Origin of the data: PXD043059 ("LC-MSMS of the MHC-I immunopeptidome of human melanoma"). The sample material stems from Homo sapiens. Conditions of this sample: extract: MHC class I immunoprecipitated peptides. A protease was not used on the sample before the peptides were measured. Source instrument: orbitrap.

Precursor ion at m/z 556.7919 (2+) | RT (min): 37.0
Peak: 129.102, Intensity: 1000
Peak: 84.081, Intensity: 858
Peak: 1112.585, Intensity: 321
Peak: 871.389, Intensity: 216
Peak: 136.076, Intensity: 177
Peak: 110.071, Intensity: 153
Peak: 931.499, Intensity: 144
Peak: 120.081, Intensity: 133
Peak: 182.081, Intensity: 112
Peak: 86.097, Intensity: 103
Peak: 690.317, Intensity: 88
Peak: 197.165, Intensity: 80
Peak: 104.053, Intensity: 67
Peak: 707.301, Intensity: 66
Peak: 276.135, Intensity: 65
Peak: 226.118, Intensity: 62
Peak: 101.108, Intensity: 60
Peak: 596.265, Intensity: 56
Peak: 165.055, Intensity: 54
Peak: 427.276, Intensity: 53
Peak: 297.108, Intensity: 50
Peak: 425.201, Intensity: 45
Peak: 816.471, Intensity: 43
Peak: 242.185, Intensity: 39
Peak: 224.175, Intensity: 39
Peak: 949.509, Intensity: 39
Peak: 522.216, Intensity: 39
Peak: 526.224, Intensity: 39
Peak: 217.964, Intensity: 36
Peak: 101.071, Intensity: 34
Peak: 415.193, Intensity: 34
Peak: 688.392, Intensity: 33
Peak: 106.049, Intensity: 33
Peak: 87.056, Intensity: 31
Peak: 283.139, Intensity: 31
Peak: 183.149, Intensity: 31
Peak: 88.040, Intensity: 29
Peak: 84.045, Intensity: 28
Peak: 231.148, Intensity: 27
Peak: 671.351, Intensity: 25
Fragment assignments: 182.081 [y1 +Y] | 297.108 [y2 +D] | 425.201 [y3 +K] | 596.265 [y5 +GN] | 871.389 [y7 +FQ] | 242.185 [b2 +KI] | 816.471 [b7] | 931.499 [b8 +D] | 522.216 [y4-NH3] | 707.301 [y6-NH3] | 224.175 [b2-H2O] | 671.351 [b6-NH3] | 101.108 [a1] | 415.193 [internal-GNKD] | 84.045 [Q-NH3 immonium] | 84.081 [K-NH3 immonium] | 86.097 [L/I immonium] | 87.056 [N immonium] | 88.040 [D immonium] | 101.071 [Q immonium] | 120.081 [F immonium] | 136.076 [Y immonium]
Suggested sequence: KIFQGNKDY, probability 0.99
Modified residues: none; Calculated mass: 1111.5662 Da; Share of listed intensity explained: 52%; Bonds covered: 5 of 8; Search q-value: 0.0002; Protein: Discoidin, CUB and LCCL domain-containing protein 2 (DCBLD2, Q96PD2); Residues: 404-412; Protein's organism: Homo sapiens